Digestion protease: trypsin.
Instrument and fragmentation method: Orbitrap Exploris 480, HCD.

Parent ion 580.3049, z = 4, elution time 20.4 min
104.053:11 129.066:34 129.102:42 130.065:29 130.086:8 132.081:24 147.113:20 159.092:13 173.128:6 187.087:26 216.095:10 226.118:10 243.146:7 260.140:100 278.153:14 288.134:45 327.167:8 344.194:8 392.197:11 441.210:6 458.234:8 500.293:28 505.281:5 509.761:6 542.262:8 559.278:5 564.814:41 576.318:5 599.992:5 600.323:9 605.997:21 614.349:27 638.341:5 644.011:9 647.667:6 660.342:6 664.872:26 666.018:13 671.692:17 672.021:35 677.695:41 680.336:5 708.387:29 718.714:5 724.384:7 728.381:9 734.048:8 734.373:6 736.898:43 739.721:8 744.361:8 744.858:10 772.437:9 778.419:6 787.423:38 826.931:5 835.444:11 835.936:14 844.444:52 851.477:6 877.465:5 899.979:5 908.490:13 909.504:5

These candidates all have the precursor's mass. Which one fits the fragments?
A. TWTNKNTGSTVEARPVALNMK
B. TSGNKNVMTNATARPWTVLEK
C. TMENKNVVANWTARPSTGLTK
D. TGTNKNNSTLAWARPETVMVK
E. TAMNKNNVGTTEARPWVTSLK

The answer is A, TWTNKNTGSTVEARPVALNMK. Matched b and y ions per candidate: 20 for A, 2 for B, 2 for C, 4 for D and 3 for E.

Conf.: 99%
Interpreted peaks: 104.053 (M immonium); 129.102 (y1-H2O); 130.086 (y1-NH3); 147.113 (y1); 159.092 (W immonium); 243.146 (int NK); 260.140 (a2); 278.153 (y2); 288.134 (b2); 344.194 (int TNK); 392.197 (y3); 458.234 (int TNKN); 500.293 (y9^2); 505.281 (y4); 564.814 (y10^2); 576.318 (y5); 605.997 (y17^3); 614.349 (y11^2); 644.011 (y18^3); 664.872 (y12^2); 677.695 (y19^3); 708.387 (y13^2); 728.381 (y14-NH3^2); 736.898 (y14^2); 739.721 (y20^3); 772.437 (y7); 778.419 (y15-H2O^2); 787.423 (y15^2); 835.444 (y16-H2O^2); 835.936 (y16-NH3^2); 844.444 (y16^2); 899.979 (y17-NH3^2); 908.490 (y17^2)